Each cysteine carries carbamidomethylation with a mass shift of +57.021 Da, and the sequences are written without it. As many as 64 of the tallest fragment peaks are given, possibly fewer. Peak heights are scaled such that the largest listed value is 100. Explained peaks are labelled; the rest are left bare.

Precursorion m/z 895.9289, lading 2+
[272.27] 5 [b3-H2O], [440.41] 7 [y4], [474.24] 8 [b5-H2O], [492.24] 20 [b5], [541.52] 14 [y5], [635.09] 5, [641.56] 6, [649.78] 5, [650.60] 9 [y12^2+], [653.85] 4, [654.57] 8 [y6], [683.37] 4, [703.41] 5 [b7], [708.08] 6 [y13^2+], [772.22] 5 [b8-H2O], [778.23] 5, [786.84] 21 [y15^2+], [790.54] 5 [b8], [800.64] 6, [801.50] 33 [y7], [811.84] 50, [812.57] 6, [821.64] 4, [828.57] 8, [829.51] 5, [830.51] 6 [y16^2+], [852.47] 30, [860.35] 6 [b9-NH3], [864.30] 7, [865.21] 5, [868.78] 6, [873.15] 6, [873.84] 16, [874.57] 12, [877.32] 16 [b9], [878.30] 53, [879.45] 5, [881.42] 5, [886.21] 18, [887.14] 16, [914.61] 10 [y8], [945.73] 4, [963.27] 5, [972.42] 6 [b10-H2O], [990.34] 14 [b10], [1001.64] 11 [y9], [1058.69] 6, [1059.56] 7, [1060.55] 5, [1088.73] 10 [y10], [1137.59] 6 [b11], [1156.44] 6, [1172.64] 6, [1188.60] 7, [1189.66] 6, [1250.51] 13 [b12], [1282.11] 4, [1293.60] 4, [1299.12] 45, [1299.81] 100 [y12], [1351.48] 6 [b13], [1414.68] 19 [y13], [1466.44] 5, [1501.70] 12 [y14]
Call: MSASDPNSSIFLTDTAK[Label:13C(6)]
Confidence in the match: 99%
Mods: a heavy SILAC label on K17
Formula: C69[13C]6H121N19O29S
Monoisotopic mass: 1789.8500 Da
Precursor mass error: -3.7 ppm
Bond coverage: 12 of 16
Protein match: Tryptophan--tRNA ligase, cytoplasmic (Wars1, P32921)
Position in protein: 354-370
Precursor neutral mass: 1789.843 Da

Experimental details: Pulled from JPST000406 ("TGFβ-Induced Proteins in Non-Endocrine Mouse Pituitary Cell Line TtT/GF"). The biological source of the sample is Mus musculus. The sample: strain: TtT/GF; material: cultured cells; silac mix: vehicle (light) and TGFβ (heavy); fraction: fraction 3. The protease used was trypsin. Measurements were performed with LTQ Orbitrap as the instrument. The fragment scans are low resolution (about ±0.5 m/z).